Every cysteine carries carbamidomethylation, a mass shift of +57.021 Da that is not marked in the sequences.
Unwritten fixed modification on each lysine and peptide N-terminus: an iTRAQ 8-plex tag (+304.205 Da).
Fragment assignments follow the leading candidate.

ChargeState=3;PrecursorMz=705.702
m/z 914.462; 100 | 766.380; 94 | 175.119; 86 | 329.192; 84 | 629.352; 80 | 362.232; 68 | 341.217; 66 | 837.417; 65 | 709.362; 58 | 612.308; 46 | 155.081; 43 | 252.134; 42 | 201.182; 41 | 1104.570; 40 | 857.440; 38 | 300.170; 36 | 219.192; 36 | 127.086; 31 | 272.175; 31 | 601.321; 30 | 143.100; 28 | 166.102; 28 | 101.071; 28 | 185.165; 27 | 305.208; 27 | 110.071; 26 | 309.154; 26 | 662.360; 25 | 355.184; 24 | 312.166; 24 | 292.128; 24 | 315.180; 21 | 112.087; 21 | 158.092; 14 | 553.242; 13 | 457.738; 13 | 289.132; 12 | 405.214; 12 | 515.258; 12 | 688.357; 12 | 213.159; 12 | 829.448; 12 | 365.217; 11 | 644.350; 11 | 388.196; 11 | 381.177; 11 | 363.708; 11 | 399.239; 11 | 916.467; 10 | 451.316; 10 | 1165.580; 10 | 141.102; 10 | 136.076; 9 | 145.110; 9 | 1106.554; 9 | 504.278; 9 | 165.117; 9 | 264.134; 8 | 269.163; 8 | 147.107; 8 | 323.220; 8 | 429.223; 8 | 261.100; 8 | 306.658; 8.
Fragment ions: 175.119 y1, 329.192 y3, 515.258 y5, 612.308 y6, 306.658 y6^2, 709.362 y7, 355.184 y7^2, 766.380 y8, 837.417 y9, 1104.570 y12, 601.321 y13^2, 362.232 b1, 629.352 b4, 857.440 b6, 914.462 b7, 1165.580 b10, 158.092 y1-NH3, 312.166 y3-NH3, 829.448 a6, 127.086 int(GP-CO), 155.081 int(GP), 252.134 int(GPP), 309.154 int(GPPG), 365.217 int(PPGL), 381.177 int(PPGE), 553.242 int(PP[+15.9949]GPMG), 112.087 imm(R-NH3), 305.208 intact tag
Likeliest peptide: GPP[+15.9949]GPMGPPGLAGPPGEPGR (90%); or GP[+15.9949]PGPMGPPGLAGPPGEPGR (5%)
Modifications: oxidation on P3
Elemental formula: C86[13C]7H147N26[15N]O27S
Share of listed intensity explained: 63%
Neutral mass: 2114.084 Da
Order taken from the database: P2-G4, P5-M6, P9-G10, G16-E17, P18-G19

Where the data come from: The digest was prepared with trypsin. The mass spectrometer used for acquisition was Q Exactive.